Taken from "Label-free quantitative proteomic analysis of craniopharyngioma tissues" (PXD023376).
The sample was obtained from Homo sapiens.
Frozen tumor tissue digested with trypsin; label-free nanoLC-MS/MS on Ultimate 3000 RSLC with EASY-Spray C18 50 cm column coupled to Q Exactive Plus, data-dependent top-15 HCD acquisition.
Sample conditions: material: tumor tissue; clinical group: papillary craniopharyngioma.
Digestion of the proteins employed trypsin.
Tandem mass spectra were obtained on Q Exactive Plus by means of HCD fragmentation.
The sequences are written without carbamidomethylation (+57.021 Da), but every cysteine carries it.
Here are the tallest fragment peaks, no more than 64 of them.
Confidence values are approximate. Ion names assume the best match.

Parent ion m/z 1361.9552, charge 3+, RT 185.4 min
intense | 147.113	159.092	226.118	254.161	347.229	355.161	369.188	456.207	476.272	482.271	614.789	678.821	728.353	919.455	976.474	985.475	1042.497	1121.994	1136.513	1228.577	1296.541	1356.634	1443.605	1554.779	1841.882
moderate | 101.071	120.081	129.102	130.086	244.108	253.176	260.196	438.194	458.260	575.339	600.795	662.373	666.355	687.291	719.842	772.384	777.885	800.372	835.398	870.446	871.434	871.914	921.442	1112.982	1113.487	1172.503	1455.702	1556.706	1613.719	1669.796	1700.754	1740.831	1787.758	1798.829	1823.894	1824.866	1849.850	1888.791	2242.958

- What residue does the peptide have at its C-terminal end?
  Lysine (K).

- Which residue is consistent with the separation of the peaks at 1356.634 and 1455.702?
  A gap of 99.068 fits valine (V), residue mass 99.068.

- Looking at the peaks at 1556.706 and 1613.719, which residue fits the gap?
  The separation is 57.013, consistent with glycine (G) at residue mass 57.021.

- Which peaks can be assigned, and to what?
  y(1) at 147.113, y(2) at 260.196, y(3) at 347.229, y(4) at 476.272, y(5) at 575.339, y(6) at 662.373, y(8) at 919.455, y(9) at 976.474, y(10) at 1136.513, y(11) at 1296.541, y(12) at 1443.605, y(13) at 1556.706, y(14) at 1613.719, y(15) at 1700.754, y(16) at 1787.758, y(20) at 2242.958, y(20)(2+) at 1121.994, y(21)(2+) at 1172.503, b(2) at 254.161, b(3) at 369.188, b(4) at 482.271, b(6) at 666.355, b(8) at 870.446, b(9) at 985.475, b(10) at 1042.497, b(11) at 1228.577, b(11)(2+) at 614.789, b(12) at 1356.634, b(12)(2+) at 678.821, b(13) at 1455.702, b(13)(2+) at 728.353, b(14) at 1554.779, b(14)(2+) at 777.885, b(15) at 1669.796, b(15)(2+) at 835.398, b(16) at 1740.831, b(17) at 1841.882, b(17)(2+) at 921.442, y(1)-H2O at 129.102, y(1)-NH3 at 130.086, y(4)-H2O at 458.260, y(20)-H2O(2+) at 1112.982, y(20)-NH3(2+) at 1113.487, b(13)-NH3(2+) at 719.842, b(17)-NH3 at 1824.866, int. PQ at 226.118, int. GW at 244.108, int. PQE at 355.161, int. TPQE at 456.207, Q immonium at 101.071, F immonium at 120.081, W immonium at 159.092

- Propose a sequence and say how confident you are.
  RPDLPSGFDGWQVVDATPQETSSGIFCCGPCSVESIK, probability 99%

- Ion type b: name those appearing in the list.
  b2, b3, b4, b6, b8, b9, b10, b11, b12, b13, b14, b15, b16 and b17.

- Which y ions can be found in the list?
  y1, y2, y3, y4, y5, y6, y8, y9, y10, y11, y12, y13, y14, y15, y16, y20 and y21.

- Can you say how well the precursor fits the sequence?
  Calculated m/z 1361.9556 implies an error of -0.3 ppm.

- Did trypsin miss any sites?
  The peptide contains none.